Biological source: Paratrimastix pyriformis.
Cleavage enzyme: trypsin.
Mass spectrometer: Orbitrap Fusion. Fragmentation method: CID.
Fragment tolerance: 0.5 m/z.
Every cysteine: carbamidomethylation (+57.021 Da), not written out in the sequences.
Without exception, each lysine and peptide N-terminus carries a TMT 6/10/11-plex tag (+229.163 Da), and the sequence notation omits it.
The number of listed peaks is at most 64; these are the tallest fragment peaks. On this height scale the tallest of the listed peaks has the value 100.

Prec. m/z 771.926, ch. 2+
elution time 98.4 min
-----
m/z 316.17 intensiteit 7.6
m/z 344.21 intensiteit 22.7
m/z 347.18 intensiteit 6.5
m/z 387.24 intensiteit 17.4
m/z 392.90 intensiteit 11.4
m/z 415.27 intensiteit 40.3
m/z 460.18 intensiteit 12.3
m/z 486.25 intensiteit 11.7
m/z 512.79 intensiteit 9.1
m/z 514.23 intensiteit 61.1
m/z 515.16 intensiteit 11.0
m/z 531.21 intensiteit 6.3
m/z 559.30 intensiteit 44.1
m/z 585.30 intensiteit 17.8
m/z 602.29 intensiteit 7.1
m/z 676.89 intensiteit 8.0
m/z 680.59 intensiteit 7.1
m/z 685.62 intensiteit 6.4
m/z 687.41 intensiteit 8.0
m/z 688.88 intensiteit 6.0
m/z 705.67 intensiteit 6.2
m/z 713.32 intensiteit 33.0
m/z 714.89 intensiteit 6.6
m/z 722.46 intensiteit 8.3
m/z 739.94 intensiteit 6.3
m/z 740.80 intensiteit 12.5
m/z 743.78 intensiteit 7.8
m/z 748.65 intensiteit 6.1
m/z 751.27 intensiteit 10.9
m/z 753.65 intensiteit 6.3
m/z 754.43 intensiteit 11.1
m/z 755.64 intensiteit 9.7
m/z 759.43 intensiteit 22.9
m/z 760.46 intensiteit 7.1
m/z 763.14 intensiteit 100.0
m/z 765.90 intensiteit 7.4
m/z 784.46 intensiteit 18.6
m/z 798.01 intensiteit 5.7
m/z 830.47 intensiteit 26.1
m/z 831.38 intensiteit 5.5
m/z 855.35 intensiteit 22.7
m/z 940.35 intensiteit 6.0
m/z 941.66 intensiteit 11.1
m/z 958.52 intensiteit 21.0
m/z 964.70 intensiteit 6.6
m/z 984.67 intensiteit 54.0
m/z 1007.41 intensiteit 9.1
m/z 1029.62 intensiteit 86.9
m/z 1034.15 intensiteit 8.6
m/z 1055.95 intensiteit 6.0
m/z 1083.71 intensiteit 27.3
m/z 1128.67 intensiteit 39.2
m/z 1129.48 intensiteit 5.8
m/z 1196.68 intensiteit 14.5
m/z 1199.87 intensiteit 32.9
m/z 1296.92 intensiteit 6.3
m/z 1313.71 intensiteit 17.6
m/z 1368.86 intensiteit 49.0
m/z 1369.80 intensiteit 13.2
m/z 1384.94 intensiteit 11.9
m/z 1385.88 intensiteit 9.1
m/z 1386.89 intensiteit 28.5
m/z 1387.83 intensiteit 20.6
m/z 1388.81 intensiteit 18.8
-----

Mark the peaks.
763.14 -> p-H2O++; 1029.62 -> y10; 514.23 -> b3; 984.67 -> b8; 1368.86 -> b12; 559.30 -> y5; 415.27 -> b2; 1128.67 -> y11; 713.32 -> b5; 1199.87 -> y12; 1083.71 -> b9; 830.47 -> y8; 759.43 -> y7; 855.35 -> b7; 344.21 -> b1; 958.52 -> y9; 784.46 -> b6; 585.30 -> b4; 387.24 -> a2; 1196.68 -> b10; 1369.80 -> b12 iso1; 460.18 -> y4; 486.25 -> a3; 515.16 -> b3 iso1; 316.17 -> a1; 760.46 -> y7 iso1; 347.18 -> y3; 685.62 -> a5; 1129.48 -> y11 iso1; 831.38 -> y8 iso1

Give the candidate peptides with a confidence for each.
- NAVAQAAEVLGDR, probability 99%

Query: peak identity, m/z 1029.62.
It is y10 at m/z 1029.62: the last 10 residues (AQAAEVLGDR), charge 1+.